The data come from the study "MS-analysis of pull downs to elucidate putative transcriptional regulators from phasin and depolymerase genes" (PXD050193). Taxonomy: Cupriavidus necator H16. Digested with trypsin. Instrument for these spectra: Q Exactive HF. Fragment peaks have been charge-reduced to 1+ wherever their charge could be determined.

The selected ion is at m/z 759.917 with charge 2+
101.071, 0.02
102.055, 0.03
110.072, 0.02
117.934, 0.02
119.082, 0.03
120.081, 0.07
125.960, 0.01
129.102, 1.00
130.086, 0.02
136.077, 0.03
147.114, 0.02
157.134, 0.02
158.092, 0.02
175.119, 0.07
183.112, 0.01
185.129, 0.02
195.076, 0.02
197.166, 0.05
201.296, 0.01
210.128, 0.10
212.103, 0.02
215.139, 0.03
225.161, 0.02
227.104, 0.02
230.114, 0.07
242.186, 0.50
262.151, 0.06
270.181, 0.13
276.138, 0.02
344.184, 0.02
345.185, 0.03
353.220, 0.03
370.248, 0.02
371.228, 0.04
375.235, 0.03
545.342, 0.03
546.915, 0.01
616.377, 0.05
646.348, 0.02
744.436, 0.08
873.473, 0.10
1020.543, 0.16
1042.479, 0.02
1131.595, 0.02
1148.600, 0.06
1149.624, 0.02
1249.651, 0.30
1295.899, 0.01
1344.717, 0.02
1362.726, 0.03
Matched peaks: 175.119 -> y(1); 262.151 -> y(2); 375.235 -> y(3); 545.342 -> y(5); 616.377 -> y(6); 744.436 -> y(7); 873.473 -> y(8); 1020.543 -> y(9); 1148.600 -> y(10); 1249.651 -> y(11); 1362.726 -> y(12); 270.181 -> b(2); 371.228 -> b(3); 646.348 -> b(5); 1344.717 -> b(12); 158.092 -> y(1)-17; 1131.595 -> y(10)-17; 353.220 -> b(3)-18; 129.102 -> a(1); 242.186 -> a(2); 212.103 -> TQ-18 internal; 215.139 -> LT internal; 230.114 -> TQ internal; 101.071 -> immonium Q; 102.055 -> immonium E; 120.081 -> immonium F
Top hit: (cam)-VLTQFEQAGLLSR
Est. probability: 85%
Calculated monoisotopic mass: 1517.8202 Da; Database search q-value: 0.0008; Source protein: Ferric uptake regulation protein (fur, Q0K703); Location: 57-69; Measured neutral mass: 1517.819 Da; Stretches of unproven order: G9-L10